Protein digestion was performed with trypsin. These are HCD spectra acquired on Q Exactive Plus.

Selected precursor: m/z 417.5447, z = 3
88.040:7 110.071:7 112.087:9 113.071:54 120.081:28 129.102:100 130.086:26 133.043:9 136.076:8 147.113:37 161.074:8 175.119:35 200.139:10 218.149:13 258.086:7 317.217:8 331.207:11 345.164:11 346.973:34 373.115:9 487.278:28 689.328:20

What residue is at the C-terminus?
K, that is, lysine.

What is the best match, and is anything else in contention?
AKFNTPC[Carbamidomethyl]DVAK
Certainty: near certain, 99%

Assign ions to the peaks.
* 147.113 = y1
* 218.149 = y2
* 317.217 = y3
* 689.328 = y6
* 345.164 = y6^2
* 200.139 = b2
* 129.102 = y1-H2O
* 130.086 = y1-NH3
* 373.115 = int. PC[Carbamidomethyl]D
* 88.040 = imm. D
* 120.081 = imm. F
* 133.043 = imm. C(cam)

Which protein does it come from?
Transporter, major facilitator superfamily (CCNA_01031, A0A0H3C6B2), residues 367 to 377.